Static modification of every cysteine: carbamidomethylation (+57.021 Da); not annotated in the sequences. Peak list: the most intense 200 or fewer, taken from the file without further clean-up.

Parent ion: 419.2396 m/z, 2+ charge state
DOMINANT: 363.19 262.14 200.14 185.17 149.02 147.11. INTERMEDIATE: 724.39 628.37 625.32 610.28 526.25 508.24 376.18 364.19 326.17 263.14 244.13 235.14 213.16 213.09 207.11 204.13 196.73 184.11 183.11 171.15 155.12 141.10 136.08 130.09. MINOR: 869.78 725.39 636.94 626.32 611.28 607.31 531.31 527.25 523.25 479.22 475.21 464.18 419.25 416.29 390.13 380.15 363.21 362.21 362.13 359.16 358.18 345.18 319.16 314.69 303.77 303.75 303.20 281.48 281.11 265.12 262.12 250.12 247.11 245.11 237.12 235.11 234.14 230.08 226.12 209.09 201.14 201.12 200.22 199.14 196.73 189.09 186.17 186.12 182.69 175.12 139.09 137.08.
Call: IVVYTDK
Conf.: 99%
Mods: none | Elemental formula: C39H64N8O12 | Explained intensity: 59% | Bonds covered: 6 of 6 | Protein match: Myelin protein P0 (MPZ, Q6WEB5) | Residues: 30-36 | Taxon: Equus caballus | Neutral mass: 836.465 Da | Order not shown by the fragments: none
Fragment ions:
| m/z | ion |
|---|---|
| 185.17 | a(2) |
| 363.19 | y(3) |
| 262.14 | y(2) |
| 147.11 | y(1) |
| 625.32 | y(5) |
| 526.25 | y(4) |
| 136.08 | immonium Y |
| 130.09 | y(1)-NH3 |
| 235.14 | internal-VY-CO |
| 213.16 | b(2) |
| 263.14 | internal-VY |
| 508.24 | y(4)-H2O |
| 244.13 | y(2)-H2O |
| 724.39 | y(6) |
| 364.19 | internal-VYT |
| 171.15 | internal-VV-CO |
| 199.14 | internal-VV |
| 345.18 | y(3)-H2O |
| 626.32 | y(5) isotope |
| 527.25 | y(4) isotope |
| 380.15 | internal-YTD |
| 607.31 | y(5)-H2O |
| 237.12 | internal-YT-CO |
| 245.11 | y(2)-NH3 |
| 186.17 | a(2) isotope |
| 725.39 | y(6) isotope |
| 265.12 | internal-YT |
| 247.11 | internal-YT-H2O |
| 362.13 | internal-YTD-H2O |
| 362.21 | internal-VVY |
| 479.22 | internal-VYTD |
| 137.08 | immonium Y isotope |

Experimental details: Sample: Equus caballus. Sample details: material: dental pulp of cheek tooth; extract: guanidine hydrochloride extract. The digest was prepared with trypsin. Instrument = Q Exactive HF.